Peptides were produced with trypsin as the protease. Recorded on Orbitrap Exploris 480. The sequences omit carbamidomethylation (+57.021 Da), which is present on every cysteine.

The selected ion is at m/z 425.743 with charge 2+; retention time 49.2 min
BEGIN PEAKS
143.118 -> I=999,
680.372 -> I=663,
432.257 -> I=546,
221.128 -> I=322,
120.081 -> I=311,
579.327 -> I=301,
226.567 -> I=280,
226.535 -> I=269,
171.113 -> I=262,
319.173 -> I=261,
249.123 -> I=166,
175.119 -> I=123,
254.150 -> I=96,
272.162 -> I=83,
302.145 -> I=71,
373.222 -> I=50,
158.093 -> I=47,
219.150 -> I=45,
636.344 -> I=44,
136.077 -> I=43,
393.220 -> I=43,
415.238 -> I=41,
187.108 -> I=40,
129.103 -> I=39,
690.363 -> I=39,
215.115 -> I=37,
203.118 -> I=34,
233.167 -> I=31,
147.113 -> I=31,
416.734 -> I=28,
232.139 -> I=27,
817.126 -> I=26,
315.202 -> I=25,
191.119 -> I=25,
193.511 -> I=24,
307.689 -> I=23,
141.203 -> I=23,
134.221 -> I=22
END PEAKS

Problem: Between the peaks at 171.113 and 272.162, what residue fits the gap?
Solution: A gap of 101.049 fits threonine (T), residue mass 101.048.

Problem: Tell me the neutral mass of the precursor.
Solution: 849.471 Da, from (m/z − 1.00728) × 2.

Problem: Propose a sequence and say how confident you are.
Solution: GITFLSGR
Confidence: 99%

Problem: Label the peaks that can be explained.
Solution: 120.081: F immonium; 143.118: a2; 158.093: y1-NH3; 171.113: b2; 175.119: y1; 215.115: y2-NH3; 221.128: internal-TF-CO; 232.139: y2; 249.123: internal-TF; 254.150: b3-H2O; 272.162: b3; 302.145: y3-NH3; 319.173: y3; 416.734: precursor-H2O(2+); 432.257: y4; 579.327: y5; 680.372: y6

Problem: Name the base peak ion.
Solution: m/z 143.118 is due to a2, that is, the first 2 residues (GI), charge 1+, minus CO.